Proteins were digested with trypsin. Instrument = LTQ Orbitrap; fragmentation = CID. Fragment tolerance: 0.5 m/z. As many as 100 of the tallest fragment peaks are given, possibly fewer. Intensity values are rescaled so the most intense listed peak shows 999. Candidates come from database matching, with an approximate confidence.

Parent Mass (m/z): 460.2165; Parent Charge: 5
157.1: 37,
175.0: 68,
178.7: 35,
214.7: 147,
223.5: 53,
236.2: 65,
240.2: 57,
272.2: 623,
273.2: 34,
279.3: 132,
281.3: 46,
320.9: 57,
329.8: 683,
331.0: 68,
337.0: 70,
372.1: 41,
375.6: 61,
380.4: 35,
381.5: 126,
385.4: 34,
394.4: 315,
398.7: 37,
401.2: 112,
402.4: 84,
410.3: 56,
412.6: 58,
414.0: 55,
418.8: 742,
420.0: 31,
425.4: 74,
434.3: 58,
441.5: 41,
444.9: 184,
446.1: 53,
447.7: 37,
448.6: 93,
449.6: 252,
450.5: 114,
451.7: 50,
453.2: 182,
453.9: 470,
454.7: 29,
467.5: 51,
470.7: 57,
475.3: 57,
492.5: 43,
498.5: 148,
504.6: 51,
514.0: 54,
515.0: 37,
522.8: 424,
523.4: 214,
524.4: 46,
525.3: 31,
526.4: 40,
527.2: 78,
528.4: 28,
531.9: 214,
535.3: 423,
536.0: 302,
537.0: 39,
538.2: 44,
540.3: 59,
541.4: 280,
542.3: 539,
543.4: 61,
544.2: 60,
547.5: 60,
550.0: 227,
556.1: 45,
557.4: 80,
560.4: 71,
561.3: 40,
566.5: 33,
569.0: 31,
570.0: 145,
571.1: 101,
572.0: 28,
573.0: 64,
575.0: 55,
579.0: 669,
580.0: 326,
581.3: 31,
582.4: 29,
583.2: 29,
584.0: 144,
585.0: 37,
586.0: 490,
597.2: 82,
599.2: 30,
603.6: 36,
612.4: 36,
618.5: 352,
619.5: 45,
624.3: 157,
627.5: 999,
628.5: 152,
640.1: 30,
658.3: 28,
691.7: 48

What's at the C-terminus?
It is arginine (R).

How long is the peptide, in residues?
Number of residues: 18.

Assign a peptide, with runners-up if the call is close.
RRDDDEEKPSYGYERPER
Est. probability: 99%

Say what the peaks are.
175.0 y(1); 214.7 b(3)++; 272.2 b(4)++; 279.3 y(4)++; 329.8 b(5)++; 394.4 b(6)++; 401.2 y(3); 418.8 y(10)+++; 453.9 y(7)++; 522.8 b(8)++; 535.3 y(8)++; 557.4 y(4); 579.0 y(9)++; 586.0 y(14)+++; 624.3 y(15)+++; 627.5 y(10)++; 658.3 b(5)

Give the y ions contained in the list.
y1, y3, y4, y7, y8, y9, y10, y14 and y15.

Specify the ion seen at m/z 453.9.
m/z 453.9, ion y(7)++, the last 7 residues (GYERPER), charge 2+.

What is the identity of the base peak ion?
Peak m/z 627.5 -> y(10)++: the last 10 residues (PSYGYERPER), charge 2+.